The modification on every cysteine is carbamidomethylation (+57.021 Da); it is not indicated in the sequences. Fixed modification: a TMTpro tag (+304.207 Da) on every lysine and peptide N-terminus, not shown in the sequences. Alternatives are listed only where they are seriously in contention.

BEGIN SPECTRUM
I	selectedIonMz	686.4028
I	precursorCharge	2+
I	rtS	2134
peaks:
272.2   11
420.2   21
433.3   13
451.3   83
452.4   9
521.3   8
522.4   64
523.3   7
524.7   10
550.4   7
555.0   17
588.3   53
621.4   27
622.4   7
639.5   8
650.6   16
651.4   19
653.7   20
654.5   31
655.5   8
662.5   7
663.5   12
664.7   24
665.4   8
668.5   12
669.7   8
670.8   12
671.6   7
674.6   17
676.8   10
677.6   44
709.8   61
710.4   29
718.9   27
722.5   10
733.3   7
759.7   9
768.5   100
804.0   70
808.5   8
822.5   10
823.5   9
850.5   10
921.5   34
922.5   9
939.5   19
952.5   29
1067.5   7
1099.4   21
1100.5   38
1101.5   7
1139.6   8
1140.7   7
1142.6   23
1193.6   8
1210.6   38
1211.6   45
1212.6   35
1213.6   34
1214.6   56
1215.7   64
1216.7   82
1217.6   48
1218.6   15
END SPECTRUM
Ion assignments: b1 = 420.2; y1-H2O = 433.3; y1 = 451.3; y1 13C = 452.4; b2 = 521.3; y2 = 522.4; y2 13C = 523.3; precursor-H2O++ = 677.6; y4 = 722.5; a5 = 822.5; b5 = 850.5; b6 = 921.5; b6 13C = 922.5; y6 = 952.5
Best candidate: DTESIAK 30%; DTESLAK 30%; DELASTK 5%; none of these 35%
Measured neutral mass: 1370.791 Da

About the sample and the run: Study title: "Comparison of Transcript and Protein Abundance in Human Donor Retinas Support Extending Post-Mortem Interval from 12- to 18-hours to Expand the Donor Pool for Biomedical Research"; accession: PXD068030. The sample is from Homo sapiens. Experimental condition: material: retina (macular punch inferior to fovea); mixed in multiplex: post-mortem interval 12 h and 18 h, 7 donors; fraction: high pH fraction 21% acetonitrile. Proteins were subjected to digestion with trypsin. Acquired on Orbitrap Eclipse with CID. Fragment m/z values are accurate only to about 0.5.